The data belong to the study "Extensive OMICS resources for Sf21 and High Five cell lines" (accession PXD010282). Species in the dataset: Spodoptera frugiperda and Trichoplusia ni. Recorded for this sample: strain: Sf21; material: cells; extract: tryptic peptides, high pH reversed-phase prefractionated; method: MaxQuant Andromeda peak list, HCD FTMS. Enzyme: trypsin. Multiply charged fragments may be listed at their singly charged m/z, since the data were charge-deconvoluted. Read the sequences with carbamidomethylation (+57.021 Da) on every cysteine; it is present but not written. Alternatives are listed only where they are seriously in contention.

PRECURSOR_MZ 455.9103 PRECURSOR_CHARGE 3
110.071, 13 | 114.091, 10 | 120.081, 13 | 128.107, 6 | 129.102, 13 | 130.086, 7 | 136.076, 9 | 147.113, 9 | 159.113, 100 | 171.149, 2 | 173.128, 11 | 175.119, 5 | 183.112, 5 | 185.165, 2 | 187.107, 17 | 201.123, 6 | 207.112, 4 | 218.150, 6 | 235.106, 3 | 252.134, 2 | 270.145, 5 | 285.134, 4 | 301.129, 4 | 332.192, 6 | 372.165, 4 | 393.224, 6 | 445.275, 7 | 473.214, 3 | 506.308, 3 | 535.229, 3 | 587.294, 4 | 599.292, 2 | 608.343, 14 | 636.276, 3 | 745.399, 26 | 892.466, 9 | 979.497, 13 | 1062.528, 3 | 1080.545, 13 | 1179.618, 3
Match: SVVTSFHYLNAK, probability 0.99
Mods: none
Chemical formula: C63H96N16O18
Monoisotopic mass: 1364.7089 Da
Mass error: +0.2 ppm
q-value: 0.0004
Precursor neutral mass: 1364.709 Da
Ions assigned: 159.113 is a2; 745.399 is y6; 187.107 is b2; 608.343 is y5; 1080.545 is y9; 110.071 is immonium H; 979.497 is y8; 129.102 is y1-18; 120.081 is immonium F; 892.466 is y7; 147.113 is y1; 136.076 is immonium Y; 130.086 is y1-17; 445.275 is y4; 201.123 is y2-17; 332.192 is y3; 218.150 is y2; 207.112 is internal SF-28; 372.165 is internal SFH; 301.129 is internal HY; 285.134 is internal FH; 535.229 is internal SFHY; 1179.618 is y10; 473.214 is internal TSFH; 235.106 is internal SF; 1062.528 is y9-18